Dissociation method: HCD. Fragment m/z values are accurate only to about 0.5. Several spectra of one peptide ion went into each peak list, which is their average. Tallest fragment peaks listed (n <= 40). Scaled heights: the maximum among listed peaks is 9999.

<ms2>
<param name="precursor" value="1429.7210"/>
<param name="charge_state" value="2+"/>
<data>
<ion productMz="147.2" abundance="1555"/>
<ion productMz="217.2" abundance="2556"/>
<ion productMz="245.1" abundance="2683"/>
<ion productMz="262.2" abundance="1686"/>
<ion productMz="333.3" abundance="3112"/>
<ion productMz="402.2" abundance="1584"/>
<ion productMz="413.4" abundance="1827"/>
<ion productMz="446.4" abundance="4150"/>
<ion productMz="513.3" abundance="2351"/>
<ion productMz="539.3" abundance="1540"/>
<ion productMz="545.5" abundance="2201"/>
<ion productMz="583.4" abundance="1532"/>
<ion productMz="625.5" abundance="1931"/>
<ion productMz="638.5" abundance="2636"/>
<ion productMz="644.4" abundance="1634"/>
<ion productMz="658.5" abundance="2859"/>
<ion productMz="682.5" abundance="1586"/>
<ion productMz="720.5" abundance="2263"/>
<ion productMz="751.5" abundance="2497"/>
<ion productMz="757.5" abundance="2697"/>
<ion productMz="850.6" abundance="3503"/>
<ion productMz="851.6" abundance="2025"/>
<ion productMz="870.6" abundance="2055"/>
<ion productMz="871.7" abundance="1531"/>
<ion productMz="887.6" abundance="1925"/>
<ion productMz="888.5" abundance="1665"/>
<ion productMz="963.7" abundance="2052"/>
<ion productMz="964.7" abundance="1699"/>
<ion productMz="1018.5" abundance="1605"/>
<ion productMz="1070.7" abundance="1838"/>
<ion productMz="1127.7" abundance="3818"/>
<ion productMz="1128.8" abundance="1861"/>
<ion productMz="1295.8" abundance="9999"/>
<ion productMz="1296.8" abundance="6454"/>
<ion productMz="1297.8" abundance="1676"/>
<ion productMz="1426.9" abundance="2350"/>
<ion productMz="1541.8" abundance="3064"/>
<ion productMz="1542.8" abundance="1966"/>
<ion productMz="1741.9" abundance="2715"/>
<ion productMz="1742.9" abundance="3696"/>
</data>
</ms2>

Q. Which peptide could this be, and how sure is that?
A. MILQNSEAMVSIDMPAGPSEVLVIADK
Estimated confidence: very strong, 99%

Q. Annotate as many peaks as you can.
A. y1 (147.2), a2 (217.2), b2 (245.1), y2 (262.2), y3 (333.3), y4 (446.4), y5 (545.5), b5-NH3 (583.4), y6 (658.5), y7 (757.5), b8-NH3 (870.6), b8 (887.6), b9 (1018.5), y10 (1070.7), y11 (1127.7), y11 isotope (1128.8), y13 (1295.8), y13 isotope (1296.8), y14 (1426.9), y15 (1541.8), y15 isotope (1542.8), y17 (1741.9)

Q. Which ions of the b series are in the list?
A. b2, b8 and b9.

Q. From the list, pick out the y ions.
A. y1, y2, y3, y4, y5, y6, y7, y10, y11, y13, y14, y15 and y17.

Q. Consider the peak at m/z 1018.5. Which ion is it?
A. Ion: b9. m/z: 1018.5. Corresponds to the first 9 residues (MILQNSEAM), charge 1+.